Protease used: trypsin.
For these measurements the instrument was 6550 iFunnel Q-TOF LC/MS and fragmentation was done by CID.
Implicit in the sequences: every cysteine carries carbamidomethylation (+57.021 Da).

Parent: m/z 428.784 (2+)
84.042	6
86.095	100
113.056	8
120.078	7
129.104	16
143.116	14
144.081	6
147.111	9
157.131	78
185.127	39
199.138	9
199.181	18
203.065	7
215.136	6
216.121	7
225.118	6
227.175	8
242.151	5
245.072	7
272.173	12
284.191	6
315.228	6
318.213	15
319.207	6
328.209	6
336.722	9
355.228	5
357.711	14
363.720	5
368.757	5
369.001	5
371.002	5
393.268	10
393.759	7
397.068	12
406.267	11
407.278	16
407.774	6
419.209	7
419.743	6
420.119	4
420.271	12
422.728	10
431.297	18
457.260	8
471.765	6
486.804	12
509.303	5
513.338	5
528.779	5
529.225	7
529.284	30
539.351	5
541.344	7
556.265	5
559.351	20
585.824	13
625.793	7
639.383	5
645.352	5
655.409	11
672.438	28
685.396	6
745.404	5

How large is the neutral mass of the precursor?
It is 855.553 Da, since (m/z − 1.00728) × 2 gives that value.

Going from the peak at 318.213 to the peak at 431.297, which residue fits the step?
Gap of 113.084 observed, consistent with residue mass 113.084 for leucine or isoleucine (L/I).

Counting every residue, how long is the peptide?
Residue count: 7.

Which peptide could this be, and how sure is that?
ALLQIK[+43.0058]K
ID confidence: good, 90%
Competing matches: none

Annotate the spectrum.
147.111 (y1) | 318.213 (y2) | 431.297 (y3) | 559.351 (y4) | 672.438 (y5) | 336.722 (y5²⁺) | 393.268 (y6²⁺) | 185.127 (b2) | 539.351 (b5) | 541.344 (y4-H2O) | 655.409 (y5-NH3) | 328.209 (y5-NH3²⁺) | 157.131 (a2) | 420.271 (precursor-NH3²⁺) | 199.181 (LL-CO internal) | 227.175 (LL internal) | 242.151 (LQ internal) | 86.095 (imm. L/I)

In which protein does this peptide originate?
Polygalacturonase inhibitor (L484_028060, W9S814, Morus notabilis), residues 36 to 42 (shared; other genes: 2).

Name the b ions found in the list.
b2 and b5.

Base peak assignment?
m/z 86.095 is due to imm. L/I, that is, the immonium ion of leucine or isoleucine.

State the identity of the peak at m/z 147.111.
m/z 147.111, ion y1, the last residue (K), charge 1+.